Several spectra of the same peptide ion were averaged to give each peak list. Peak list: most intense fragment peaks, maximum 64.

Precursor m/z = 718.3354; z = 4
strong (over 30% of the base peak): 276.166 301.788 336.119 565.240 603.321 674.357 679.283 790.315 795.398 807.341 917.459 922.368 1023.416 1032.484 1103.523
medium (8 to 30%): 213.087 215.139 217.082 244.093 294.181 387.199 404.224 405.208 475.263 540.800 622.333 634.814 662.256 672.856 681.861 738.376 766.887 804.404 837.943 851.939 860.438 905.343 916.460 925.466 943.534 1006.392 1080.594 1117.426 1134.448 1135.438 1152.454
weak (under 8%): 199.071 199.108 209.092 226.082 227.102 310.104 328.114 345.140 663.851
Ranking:
1. E[-18.0106]PIPVRPTAHYTM[+15.9949]GGIETDQNC[+57.0215]ETR - 0.99
Molecular formula: C120H188N36O42S2; Matched intensity: 52%; From protein: Fumarate reductase flavoprotein subunit (frdA, P00363); Organism: Escherichia coli; Stretches of unproven order: E1-P2, I3-A9, M13-I16, T24-R25
Peaks accounted for:
199.071	internal TD-H2O
199.108	internal PT
209.092	b2
217.082	internal TD
244.093	internal DQ
276.166	y2
294.181	a3
345.140	internal TDQ
387.199	y3-H2O
405.208	y3
540.800	b10^2
565.240	y4
622.333	b11^2
662.256	y5-NH3
663.851	b12-H2O^2
672.856	b12^2
679.283	y5
790.315	y6-NH3
807.341	y6
905.343	y7-NH3
922.368	y7
943.534	b9
1006.392	y8-NH3
1023.416	y8
1080.594	b10
1134.448	y9-H2O
1135.438	y9-NH3
1152.454	y9

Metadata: The analysed material came from Escherichia coli. Fragmentation used: HCD.